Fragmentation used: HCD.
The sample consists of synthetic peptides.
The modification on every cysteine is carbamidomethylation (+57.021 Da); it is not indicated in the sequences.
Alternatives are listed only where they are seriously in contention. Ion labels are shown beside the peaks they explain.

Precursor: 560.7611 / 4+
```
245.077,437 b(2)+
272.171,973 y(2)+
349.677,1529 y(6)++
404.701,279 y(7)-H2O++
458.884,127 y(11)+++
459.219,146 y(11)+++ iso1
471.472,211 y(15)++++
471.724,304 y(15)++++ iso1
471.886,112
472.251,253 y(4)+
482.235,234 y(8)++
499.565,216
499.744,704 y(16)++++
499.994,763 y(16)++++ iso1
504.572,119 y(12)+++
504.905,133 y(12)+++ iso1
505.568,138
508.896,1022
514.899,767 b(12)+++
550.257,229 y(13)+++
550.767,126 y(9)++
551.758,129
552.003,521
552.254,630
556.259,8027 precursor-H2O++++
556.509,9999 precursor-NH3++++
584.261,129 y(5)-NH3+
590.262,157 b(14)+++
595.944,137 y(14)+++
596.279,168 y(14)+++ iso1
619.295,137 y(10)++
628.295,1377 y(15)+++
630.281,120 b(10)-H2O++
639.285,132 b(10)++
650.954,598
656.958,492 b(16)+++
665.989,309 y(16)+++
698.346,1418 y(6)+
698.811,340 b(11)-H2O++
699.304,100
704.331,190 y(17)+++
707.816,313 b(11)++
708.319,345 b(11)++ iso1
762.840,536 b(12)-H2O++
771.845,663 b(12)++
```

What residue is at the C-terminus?
R (arginine).

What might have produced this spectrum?
EDLPHHHHHHHQPEAEPR, 99%